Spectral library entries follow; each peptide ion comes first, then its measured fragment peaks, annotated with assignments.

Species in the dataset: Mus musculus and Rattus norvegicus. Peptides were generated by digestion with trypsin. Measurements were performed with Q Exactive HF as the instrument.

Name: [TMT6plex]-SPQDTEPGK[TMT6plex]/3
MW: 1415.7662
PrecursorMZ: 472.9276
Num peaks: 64
110.071 5
120.080 2
136.075 2
147.112 4
170.044 2
173.149 4
175.118 5
176.158 6
181.096 2
184.627 3
188.159 7
193.633 13
199.070 7
207.630 2
209.091 4
213.085 3 internal TE-H2O
226.117 4 internal PQ
230.169 70 cleaved tag
231.096 2 internal TE
253.164 2
265.677 48 y3++
271.659 4
287.190 4
289.206 14 a1
299.190 5
316.197 4
317.200 60 b1
320.659 3
324.117 4
328.111 2
329.171 2
329.237 2
341.143 5 internal PQD
353.171 5
370.690 3
372.758 4
376.273 28 y1
384.242 4
386.257 4 a2
386.755 4
407.153 2
429.271 14
431.279 25
433.294 76 y2
435.211 5
458.278 4
500.811 5
512.337 2 y3-H2O
514.317 9 a3
529.345 4
530.347 100 y3
542.310 29 b3
557.352 3
561.268 11
585.354 2
608.286 3
640.312 4 b4-NH3
641.378 3 y4-H2O
656.335 2
657.336 40 b4
740.374 15 b5-H2O
758.383 15 b5
859.432 8 a6
887.425 18 b6
Conf.: near certain, 99%

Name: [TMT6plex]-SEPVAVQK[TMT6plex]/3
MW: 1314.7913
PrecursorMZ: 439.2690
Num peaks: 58
116.070 1
117.102 2
143.117 11 internal VA-CO
157.124 1
169.132 4
171.112 3 internal VA
173.149 5
175.155 3
176.158 5
186.152 4
188.158 7
211.106 1
228.133 2 internal VQ
229.165 2
230.169 61 cleaved tag
243.664 10
244.156 8 y2-NH3++
249.147 3
252.669 4 y2++
272.150 5
287.190 3
289.205 13 a1
293.690 1 y3-NH3++
299.189 3
302.202 2 y3++
313.240 1
317.200 37 b1
331.253 1
334.225 1
375.271 1
376.273 69 y1
398.222 3
400.237 2
418.247 36 a2
428.231 5 b2-H2O
446.242 100 b2
473.327 3
486.320 5 y2-H2O
487.303 30 y2-NH3
499.305 1
503.327 2
504.331 80 y2
513.283 1
525.285 1 b3-H2O
543.294 52 b3
579.899 1
580.397 4
581.904 3
603.399 17 y3
614.367 28 a4
624.352 1 b4-H2O
641.363 1
642.362 56 b4
657.406 1 y4-NH3
674.435 19 y4
685.404 11 a5
713.399 57 b5
812.471 4 b6
Conf.: near certain, 99%

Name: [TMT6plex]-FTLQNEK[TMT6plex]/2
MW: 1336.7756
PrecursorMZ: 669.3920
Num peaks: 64
110.071 6
120.080 8 imm F
136.041 2
136.075 16
155.081 7
167.054 9
172.096 2
173.149 3
175.118 3
176.159 3
186.152 8
187.143 2
188.159 13
225.041 3
226.080 2
227.038 2
227.137 2
229.165 4
230.169 100 cleaved tag
239.093 3
247.106 30
261.088 4
275.101 11
285.008 2
299.060 2
318.110 10
342.995 2
344.122 4
349.242 14 a1
359.026 13
361.024 14
376.273 34 y1
377.236 20 b1
380.180 2
389.144 35
397.715 18
426.226 4
443.191 2
450.289 3 a2
460.217 6
463.304 18
478.283 15 b2
488.210 3
505.315 6 y2
534.343 19
544.362 7
591.367 7 b3
619.357 7 y3
636.906 8
653.376 7
660.386 4 precursor-H2O++
660.880 10 precursor-NH3++
697.371 10
719.429 6 b4
794.423 16
851.444 51
860.496 7 y5
961.543 10 y6
962.517 4 b6
980.516 3
1108.605 4
1179.657 11
1180.653 28
1182.536 3
Conf.: near certain, 98%

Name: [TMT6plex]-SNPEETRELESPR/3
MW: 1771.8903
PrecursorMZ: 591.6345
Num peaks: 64
110.071 3
112.086 12 imm R-NH3
115.086 15
116.070 4
120.080 4
140.081 5
147.112 3
158.092 16 y1-NH3
175.118 26 y1
176.159 3
188.159 8
199.106 11 internal PE-CO
215.138 4
227.101 10 internal PE
230.169 55 cleaved tag
241.128 13
255.144 19 y2-NH3
272.170 4 y2
273.211 14
289.206 3 a1
314.132 3 internal ESP
317.200 16 b1
345.195 5
352.159 3
358.172 3
359.202 16 y3
370.170 5
376.273 4
387.197 2 internal ETR
403.248 9 a2
404.231 9
413.232 4 b2-H2O
431.243 40 b2
432.226 5
448.273 5
488.243 3 y4
494.261 32 y8++
545.818 4
558.783 10 y9++
559.331 100
572.791 4
576.958 3
581.965 3
582.805 3
585.627 3 precursor-H2O+++
585.964 7 precursor-NH3+++
586.307 3
601.328 12 y5
657.334 15 b4
660.422 3
694.353 3
707.848 20 b10++
729.357 3
730.368 10 y6
740.749 4
751.365 10 b11++
751.866 11 b11++ 13C
758.382 4 a5
786.381 21 b5
806.417 4
808.386 15
809.890 13
960.530 4
961.532 5
Conf.: near certain, 99%